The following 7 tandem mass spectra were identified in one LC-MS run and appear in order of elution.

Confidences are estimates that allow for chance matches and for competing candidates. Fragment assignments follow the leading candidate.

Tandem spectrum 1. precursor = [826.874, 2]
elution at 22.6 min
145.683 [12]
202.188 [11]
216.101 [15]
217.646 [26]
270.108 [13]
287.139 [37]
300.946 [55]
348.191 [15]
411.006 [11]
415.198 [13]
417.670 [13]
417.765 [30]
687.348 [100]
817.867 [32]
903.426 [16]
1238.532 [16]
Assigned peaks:
  348.191 y3
  687.348 y7
  903.426 y9
  216.101 b2
  287.139 b3
  415.198 b4
  270.108 b3-NH3
  817.867 prec-H2O++
Candidates, best first:
1) QSAQSTM[+15.9949]TDPGNANSK 90%
Cleavages seen: 6 of 15
Order taken from the database: Q1-S2, S5-M7, T8-D9, P10-A13, N14-K16

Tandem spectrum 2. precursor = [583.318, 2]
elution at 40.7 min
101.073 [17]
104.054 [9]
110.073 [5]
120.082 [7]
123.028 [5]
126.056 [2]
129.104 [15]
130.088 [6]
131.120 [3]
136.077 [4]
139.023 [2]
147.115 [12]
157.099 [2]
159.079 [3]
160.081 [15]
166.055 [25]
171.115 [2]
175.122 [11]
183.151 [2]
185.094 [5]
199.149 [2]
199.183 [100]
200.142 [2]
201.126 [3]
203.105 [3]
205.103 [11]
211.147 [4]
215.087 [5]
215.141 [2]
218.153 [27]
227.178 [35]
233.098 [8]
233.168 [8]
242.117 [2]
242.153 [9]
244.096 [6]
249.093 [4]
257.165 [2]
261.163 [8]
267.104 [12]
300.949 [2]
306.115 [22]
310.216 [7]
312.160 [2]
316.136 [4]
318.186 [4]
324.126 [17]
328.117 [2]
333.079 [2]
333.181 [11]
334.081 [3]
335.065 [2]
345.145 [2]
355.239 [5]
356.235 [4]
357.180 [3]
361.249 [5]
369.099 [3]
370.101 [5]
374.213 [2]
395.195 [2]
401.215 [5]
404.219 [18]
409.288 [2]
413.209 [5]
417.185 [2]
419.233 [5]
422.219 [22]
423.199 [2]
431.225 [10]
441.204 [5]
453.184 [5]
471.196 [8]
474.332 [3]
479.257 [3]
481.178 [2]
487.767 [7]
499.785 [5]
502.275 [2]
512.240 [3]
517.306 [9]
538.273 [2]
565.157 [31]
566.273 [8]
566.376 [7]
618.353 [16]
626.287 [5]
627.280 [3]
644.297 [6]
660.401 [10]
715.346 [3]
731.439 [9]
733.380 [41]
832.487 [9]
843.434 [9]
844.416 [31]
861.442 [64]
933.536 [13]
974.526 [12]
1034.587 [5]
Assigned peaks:
  147.115 y1
  361.249 y3
  474.332 y4
  660.401 y6
  731.439 y7
  832.487 y8
  933.536 y9
  1034.587 y10
  233.098 b2
  129.104 y1-H2O
  130.088 y1-NH3
  215.087 b2-H2O
  316.136 b3-H2O
  417.185 b4-H2O
  205.103 a2
  104.054 imm M
Candidates, best first:
1) MTTTAGEITLK 90%
Cleavages seen: 8 of 10
Order taken from the database: G6-E7, T9-L10

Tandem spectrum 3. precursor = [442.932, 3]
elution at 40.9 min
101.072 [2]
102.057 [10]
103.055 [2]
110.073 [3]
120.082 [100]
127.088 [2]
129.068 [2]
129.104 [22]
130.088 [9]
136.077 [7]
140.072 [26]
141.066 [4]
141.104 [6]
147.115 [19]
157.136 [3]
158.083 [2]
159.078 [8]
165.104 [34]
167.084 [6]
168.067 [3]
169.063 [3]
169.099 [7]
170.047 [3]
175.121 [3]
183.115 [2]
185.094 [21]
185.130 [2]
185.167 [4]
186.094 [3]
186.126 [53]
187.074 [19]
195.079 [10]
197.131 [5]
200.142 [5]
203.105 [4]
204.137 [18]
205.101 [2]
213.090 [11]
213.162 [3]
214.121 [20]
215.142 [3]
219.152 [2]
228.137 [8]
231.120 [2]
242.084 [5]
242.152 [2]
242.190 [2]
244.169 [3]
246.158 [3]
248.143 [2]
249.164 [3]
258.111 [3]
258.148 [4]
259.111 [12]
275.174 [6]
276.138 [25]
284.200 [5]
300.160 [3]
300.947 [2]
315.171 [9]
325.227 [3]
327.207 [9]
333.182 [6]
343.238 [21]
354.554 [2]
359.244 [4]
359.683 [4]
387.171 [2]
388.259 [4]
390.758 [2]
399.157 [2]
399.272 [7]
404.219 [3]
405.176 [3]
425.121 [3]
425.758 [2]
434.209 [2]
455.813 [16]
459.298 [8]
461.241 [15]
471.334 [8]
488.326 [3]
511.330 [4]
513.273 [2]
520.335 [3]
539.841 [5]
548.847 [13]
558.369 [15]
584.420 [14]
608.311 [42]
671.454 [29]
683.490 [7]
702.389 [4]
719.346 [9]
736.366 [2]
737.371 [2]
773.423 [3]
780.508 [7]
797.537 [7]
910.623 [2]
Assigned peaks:
  147.115 y1
  343.238 y3
  471.334 y4
  584.420 y5
  683.490 y6
  797.537 y7
  399.272 y7++
  910.623 y8
  455.813 y8++
  520.335 y9++
  548.847 y10++
  129.104 y1-H2O
  130.088 y1-NH3
  325.227 y3-H2O
  284.200 y5-NH3++
  780.508 y7-NH3
  390.758 y7-NH3++
  511.330 y9-H2O++
  539.841 y10-H2O++
  213.090 b2-H2O
  399.157 b4-H2O
  102.057 a1
  203.105 a2
  300.160 int. GEL
Candidates, best first:
1) ETGELNVLKPVK 99%
Cleavages seen: 9 of 11
Order taken from the database: E1-T2, P10-V11
Likely interfering peptide: NVIVALQK, 2+, precursor 442.79. Ions: b2 214.121, y2 275.174, b3 327.207, y3 388.259, y4 459.298, y5 558.369, y6 671.454

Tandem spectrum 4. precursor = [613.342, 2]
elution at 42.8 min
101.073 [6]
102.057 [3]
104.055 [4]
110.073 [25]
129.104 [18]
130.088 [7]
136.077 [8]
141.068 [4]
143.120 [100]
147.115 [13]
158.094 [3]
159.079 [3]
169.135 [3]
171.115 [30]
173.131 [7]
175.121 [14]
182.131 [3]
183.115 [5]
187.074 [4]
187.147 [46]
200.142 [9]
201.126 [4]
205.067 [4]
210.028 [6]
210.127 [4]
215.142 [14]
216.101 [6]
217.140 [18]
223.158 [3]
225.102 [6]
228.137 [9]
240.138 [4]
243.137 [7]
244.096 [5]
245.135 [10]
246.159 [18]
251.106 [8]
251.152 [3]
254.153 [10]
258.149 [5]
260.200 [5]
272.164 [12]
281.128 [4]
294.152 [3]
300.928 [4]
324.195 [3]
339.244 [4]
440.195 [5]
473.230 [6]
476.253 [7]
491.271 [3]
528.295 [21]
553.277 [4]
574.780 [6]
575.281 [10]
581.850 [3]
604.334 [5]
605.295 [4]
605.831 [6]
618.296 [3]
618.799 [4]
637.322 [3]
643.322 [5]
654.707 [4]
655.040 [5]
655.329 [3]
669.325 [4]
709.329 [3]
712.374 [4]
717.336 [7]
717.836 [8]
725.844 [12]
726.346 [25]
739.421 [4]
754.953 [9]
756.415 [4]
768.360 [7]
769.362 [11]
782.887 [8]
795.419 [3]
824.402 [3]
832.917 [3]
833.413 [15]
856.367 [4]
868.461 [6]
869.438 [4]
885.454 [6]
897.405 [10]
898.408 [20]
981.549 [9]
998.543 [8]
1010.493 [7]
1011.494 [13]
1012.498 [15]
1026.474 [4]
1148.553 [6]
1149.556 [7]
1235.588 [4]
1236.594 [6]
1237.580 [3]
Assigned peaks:
  147.115 y1
  739.421 y6
  868.461 y7
  981.549 y8
  245.135 b2
  129.104 y1-H2O
  130.088 y1-NH3
  258.149 y2-H2O
  217.140 a2
  604.334 prec-H2O++
  102.057 imm E
  104.055 imm M
  110.073 imm H
Candidates, best first:
1) MLLEVNHLEK 90%
Cleavages seen: 4 of 9
Order taken from the database: M1-L2, V5-E9
Likely interfering peptide: GITINTSHIEYETEAR, 3+, precursor 611.98. Ions: b2 171.115, y1 175.121, y2 246.159, b3 272.164, y4 476.253, y5 605.295, y6 768.360, y7 897.405, y8 1010.493

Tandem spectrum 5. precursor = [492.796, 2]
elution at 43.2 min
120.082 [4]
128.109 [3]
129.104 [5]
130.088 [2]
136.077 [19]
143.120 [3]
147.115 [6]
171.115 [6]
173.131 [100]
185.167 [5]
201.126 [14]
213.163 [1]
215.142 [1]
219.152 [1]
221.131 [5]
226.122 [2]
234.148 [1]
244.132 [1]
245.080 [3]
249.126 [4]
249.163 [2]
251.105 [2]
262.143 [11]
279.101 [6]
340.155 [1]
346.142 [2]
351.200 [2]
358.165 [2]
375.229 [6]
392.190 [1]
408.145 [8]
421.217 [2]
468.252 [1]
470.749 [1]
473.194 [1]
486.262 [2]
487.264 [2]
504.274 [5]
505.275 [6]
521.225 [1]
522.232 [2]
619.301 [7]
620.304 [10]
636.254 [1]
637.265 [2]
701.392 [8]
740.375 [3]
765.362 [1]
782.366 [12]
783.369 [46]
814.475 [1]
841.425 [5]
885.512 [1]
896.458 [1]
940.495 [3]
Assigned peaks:
  147.115 y1
  234.148 y2
  701.392 y6
  351.200 y6++
  814.475 y7
  885.512 y8
  171.115 b2
  129.104 y1-H2O
  130.088 y1-NH3
  143.120 a2
Candidates, best first:
1) VALPQLESK 90%
Cleavages seen: 5 of 8
Order taken from the database: P4-E7
Likely interfering peptide: SLYDELDK, 2+, precursor 491.75. Ions: b2 201.126, y2 262.143, y3 375.229, y4 504.274, y5 619.301, y6 782.366

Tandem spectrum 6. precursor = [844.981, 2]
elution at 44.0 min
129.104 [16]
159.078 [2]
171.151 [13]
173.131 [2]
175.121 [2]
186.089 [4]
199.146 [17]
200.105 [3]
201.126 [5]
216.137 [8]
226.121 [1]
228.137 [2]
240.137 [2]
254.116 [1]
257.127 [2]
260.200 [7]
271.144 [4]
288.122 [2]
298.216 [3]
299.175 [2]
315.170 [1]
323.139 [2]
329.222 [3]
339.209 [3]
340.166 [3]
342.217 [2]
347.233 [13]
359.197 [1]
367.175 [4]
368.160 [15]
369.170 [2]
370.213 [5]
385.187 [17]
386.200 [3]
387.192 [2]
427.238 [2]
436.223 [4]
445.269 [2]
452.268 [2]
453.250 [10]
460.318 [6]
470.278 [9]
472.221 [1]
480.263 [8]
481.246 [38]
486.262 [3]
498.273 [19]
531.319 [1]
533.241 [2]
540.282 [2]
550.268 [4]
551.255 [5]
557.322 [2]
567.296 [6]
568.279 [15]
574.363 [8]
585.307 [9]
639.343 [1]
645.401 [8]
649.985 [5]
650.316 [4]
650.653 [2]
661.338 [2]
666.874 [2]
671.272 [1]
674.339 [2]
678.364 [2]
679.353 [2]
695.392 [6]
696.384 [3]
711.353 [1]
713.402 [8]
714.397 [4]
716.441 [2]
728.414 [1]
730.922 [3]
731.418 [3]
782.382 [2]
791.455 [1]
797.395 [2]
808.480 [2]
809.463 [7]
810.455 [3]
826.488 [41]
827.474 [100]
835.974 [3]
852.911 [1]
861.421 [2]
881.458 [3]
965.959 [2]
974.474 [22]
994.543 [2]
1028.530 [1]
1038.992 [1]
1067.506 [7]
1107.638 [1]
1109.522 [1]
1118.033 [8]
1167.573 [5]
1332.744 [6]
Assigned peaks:
  175.121 y1
  711.353 y7
  782.382 y8
  881.458 y9
  994.543 y10
  1107.638 y11
  1332.744 y13
  666.874 y13++
  730.922 y14++
  339.209 b3-H2O
  201.126 a2
  329.222 a3
  835.974 prec-H2O++
  731.418 y14++ isotope
Candidates, best first:
1) EVKPQLIVAGASAYSR 90%
Cleavages seen: 8 of 15
Order taken from the database: E1-V2, P4-Q5, G10-S15

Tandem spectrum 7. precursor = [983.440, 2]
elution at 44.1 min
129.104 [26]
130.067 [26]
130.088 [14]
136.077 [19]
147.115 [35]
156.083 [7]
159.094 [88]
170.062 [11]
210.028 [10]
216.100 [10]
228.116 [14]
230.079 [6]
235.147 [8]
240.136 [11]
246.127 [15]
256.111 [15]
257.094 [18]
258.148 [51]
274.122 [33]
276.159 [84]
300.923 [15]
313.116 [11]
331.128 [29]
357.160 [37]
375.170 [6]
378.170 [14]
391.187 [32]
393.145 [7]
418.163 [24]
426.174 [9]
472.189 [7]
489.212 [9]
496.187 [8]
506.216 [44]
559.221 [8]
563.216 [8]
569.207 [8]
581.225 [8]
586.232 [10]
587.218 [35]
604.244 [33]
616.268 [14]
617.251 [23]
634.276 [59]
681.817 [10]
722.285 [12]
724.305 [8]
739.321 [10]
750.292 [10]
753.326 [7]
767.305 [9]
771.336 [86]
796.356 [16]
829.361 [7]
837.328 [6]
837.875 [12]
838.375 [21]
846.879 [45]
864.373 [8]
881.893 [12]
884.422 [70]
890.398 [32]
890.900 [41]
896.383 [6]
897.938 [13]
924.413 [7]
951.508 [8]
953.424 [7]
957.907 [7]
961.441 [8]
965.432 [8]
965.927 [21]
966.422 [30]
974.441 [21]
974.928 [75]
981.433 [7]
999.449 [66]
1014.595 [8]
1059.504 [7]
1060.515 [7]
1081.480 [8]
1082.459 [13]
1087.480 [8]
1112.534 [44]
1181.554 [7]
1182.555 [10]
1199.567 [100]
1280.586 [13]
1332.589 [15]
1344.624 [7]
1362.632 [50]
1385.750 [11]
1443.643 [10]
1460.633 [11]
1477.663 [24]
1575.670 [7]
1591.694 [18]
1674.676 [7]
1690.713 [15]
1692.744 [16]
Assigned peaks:
  147.115 y1
  276.159 y2
  391.187 y3
  506.216 y4
  634.276 y5
  771.336 y6
  884.422 y7
  999.449 y8
  1112.534 y9
  1199.567 y10
  1362.632 y11
  681.817 y11++
  1477.663 y12
  1591.694 y13
  796.356 y13++
  1692.744 y14
  846.879 y14++
  890.398 y15++
  274.122 b2
  375.170 b3
  489.212 b4
  604.244 b5
  767.305 b6
  1082.459 b9
  1332.589 b11
  1575.670 b13
  1690.713 b14
  129.104 y1-H2O
  130.088 y1-NH3
  258.148 y2-H2O
  616.268 y5-H2O
  617.251 y5-NH3
  753.326 y6-H2O
  981.433 y8-H2O
  1181.554 y10-H2O
  1344.624 y11-H2O
  837.875 y14-H2O++
  838.375 y14-NH3++
  881.893 y15-NH3++
  256.111 b2-H2O
  357.160 b3-H2O
  472.189 b4-NH3
  586.232 b5-H2O
  587.218 b5-NH3
  1443.643 b12-NH3
  246.127 a2
  974.441 prec-H2O++
  974.928 prec-NH3++
  216.100 int. TN
  230.079 int. ND
  313.116 int. TND-H2O
  331.128 int. TND
  393.145 int. NDY
  418.163 int. STND
  496.187 int. HQDD
  136.077 imm Y
  159.094 imm W
  890.900 y15++ isotope
  1182.555 y10-H2O isotope
Candidates, best first:
1) WSTNDYSLDLHQDDEK 99%
Cleavages seen: 15 of 15
Order taken from the database: none

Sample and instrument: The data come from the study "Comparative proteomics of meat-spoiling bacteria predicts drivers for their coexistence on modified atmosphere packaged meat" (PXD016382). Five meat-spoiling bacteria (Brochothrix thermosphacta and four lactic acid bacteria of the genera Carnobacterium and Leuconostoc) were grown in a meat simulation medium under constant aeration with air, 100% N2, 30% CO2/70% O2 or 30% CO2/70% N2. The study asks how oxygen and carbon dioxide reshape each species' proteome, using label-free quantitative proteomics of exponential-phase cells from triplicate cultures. Sample details: material: bacterial cells; medium: meat simulation medium; time: exponential growth phase. For digestion, trypsin was used. Run on Q Exactive HF-X, fragmented with HCD.